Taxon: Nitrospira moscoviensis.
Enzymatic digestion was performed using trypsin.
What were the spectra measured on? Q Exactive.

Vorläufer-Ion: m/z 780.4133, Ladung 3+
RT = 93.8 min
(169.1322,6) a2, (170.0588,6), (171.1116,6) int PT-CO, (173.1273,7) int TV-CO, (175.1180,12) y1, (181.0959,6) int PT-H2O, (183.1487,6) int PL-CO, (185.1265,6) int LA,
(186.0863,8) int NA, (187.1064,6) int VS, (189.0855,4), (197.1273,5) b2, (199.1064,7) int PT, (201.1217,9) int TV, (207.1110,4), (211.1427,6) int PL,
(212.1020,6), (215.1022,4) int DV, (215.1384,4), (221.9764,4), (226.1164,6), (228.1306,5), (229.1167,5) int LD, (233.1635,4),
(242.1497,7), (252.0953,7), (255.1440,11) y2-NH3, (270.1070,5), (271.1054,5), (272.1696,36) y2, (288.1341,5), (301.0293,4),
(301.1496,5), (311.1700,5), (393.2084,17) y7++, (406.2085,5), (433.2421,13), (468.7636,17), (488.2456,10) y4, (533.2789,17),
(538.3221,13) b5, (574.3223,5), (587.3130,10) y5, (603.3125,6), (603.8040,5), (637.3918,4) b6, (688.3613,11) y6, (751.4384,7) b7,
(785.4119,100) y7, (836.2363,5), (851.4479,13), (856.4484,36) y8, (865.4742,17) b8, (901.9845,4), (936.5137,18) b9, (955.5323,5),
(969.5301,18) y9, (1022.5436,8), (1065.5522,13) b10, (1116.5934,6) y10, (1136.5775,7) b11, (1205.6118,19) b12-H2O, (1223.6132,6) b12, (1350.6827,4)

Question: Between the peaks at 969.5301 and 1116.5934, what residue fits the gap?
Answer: A residue mass of 147.0684, that of phenylalanine (F), matches the observed gap of 147.0633.

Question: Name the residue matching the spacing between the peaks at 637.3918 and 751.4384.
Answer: A difference of 114.0466 is observed; it matches asparagine (N), residue mass 114.0429.

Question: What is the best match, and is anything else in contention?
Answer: VPLLDVNNAEASFLAPTVSEPR
Probability: 0.95

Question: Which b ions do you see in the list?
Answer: b2, b5, b6, b7, b8, b9, b10, b11 and b12.

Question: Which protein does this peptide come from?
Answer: PKD/Chitinase domain-containing protein (NITMOv2_3663, A0A0K2GGH1), residues 323 to 344.

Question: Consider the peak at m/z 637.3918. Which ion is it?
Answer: Identity of m/z 637.3918: b6 - the first 6 residues (VPLLDV), charge 1+.